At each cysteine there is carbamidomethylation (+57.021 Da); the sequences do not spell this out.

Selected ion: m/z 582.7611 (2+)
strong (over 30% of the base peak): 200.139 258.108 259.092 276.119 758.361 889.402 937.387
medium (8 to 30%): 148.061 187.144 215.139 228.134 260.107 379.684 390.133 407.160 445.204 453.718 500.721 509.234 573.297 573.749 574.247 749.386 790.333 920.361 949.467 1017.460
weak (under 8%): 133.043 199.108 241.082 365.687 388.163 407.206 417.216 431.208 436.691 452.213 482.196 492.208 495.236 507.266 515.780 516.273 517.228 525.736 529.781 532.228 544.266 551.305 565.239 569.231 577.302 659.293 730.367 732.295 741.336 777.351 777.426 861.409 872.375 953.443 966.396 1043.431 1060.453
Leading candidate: NLCRDVMQE (confident)
Modified residues: only the fixed ones
Calculated monoisotopic mass: 1163.5063 Da
Share of listed intensity explained: 74%
Backbone bonds with an ion: 8 of 8
Observed mass: 1163.508 Da
Annotated peaks:
133.043 imm C(cam)
148.061 y1
200.139 a2
228.134 b2
258.108 y2-H2O
259.092 y2-NH3
260.107 int. MQ
276.119 y2
379.684 b6^2
388.163 b3
390.133 y3-NH3
407.160 y3
436.691 b7-NH3^2
445.204 b7^2
500.721 b8-NH3^2
509.234 b8^2
516.273 a4
517.228 y8-NH3^2
525.736 y8^2
544.266 b4
573.749 parent-H2O^2
574.247 parent-NH3^2
659.293 b5
730.367 a6
741.336 b6-NH3
758.361 b6
777.351 y6
861.409 a7
872.375 b7-NH3
889.402 b7
920.361 y7-NH3
937.387 y7
1017.460 b8

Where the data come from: Recorded for this sample: run type: standard. The technique used to fragment the peptides was HCD. No biological sample was used; the peptides were synthesised.